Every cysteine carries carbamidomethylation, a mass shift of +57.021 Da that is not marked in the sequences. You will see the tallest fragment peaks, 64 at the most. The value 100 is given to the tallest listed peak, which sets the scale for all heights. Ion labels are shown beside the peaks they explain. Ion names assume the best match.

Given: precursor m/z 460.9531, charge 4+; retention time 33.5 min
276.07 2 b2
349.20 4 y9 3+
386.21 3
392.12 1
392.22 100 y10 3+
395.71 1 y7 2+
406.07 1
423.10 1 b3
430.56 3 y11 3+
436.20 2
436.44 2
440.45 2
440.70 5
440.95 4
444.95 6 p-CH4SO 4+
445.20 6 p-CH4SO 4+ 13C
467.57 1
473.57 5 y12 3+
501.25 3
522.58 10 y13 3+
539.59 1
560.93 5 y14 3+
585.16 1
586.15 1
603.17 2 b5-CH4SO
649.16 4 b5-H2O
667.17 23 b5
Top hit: CDM[Oxidation]EDERVVSSERGR
Confidence: 0.99
Theoretical neutral mass: 1839.7840 Da
Explained intensity: 86%
Backbone bonds with an ion: 7 of 14
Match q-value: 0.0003
From protein: Ras-related protein Rab-3A (Rab3a, P63011)
Location: 137-151
Organism: Mus musculus
Observed mass: 1839.783 Da
Stretches of unproven order: R7-V8, V9-R15

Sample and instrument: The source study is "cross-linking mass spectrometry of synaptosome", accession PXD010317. The biological material was derived from Mus musculus. Sample details: run type: fraction series; strain: C57BL/6; material: hippocampus; extract: synaptosome fraction; treatment: DSSO cross-linking; fraction: SCX fraction 19. Digestion of the proteins employed trypsin. Instrument: LTQ Orbitrap Elite; fragmentation: CID.